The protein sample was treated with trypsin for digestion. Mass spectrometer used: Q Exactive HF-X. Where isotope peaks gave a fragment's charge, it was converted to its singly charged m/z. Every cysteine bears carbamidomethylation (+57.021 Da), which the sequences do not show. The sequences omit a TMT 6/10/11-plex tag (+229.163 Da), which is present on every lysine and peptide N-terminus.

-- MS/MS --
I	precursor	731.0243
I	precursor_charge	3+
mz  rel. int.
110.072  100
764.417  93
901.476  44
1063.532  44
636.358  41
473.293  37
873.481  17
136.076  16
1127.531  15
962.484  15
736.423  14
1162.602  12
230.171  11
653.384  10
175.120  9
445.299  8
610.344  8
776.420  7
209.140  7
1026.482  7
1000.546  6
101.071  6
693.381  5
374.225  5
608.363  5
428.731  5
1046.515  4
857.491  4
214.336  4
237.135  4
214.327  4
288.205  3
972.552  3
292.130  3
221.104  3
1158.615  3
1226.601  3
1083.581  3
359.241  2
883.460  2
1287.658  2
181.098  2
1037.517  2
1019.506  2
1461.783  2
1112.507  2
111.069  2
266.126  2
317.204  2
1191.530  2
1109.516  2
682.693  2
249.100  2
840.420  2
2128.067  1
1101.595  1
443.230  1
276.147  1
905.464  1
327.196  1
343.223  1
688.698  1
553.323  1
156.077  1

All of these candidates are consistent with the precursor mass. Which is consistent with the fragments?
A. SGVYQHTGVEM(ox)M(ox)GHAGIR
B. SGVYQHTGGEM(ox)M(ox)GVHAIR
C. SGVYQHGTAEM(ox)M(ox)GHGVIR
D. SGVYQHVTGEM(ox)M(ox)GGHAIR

Choice D (SGVYQHVTGEM(ox)M(ox)GGHAIR). b and y ions matched to peaks: 12 for A, 9 for B, 8 for C and 16 for D.

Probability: 0.99
Explained peaks:
  101.071 immonium Q
  110.072 immonium H
  136.076 immonium Y
  175.120 y1
  209.140 internal-HV-CO
  230.171 intact tag
  237.135 internal-HV
  266.126 internal-QH
  288.205 y2
  292.130 internal-YQ
  317.204 b1
  359.241 y3
  374.225 b2
  445.299 a3
  473.293 b3
  553.323 y5
  608.363 a4
  610.344 y6
  636.358 b4
  693.381 y7-CH4SO
  736.423 a5
  764.417 b5
  840.420 y8-CH4SO
  873.481 a6
  883.460 b6-H2O
  901.476 b6
  972.552 a7
  1000.546 b7
  1026.482 y10-CH4SO
  1083.581 b8-H2O
  1101.595 b8
  1127.531 y11-CH4SO
  1158.615 b9
  1191.530 y11
  1226.601 y12-CH4SO
  1287.658 b10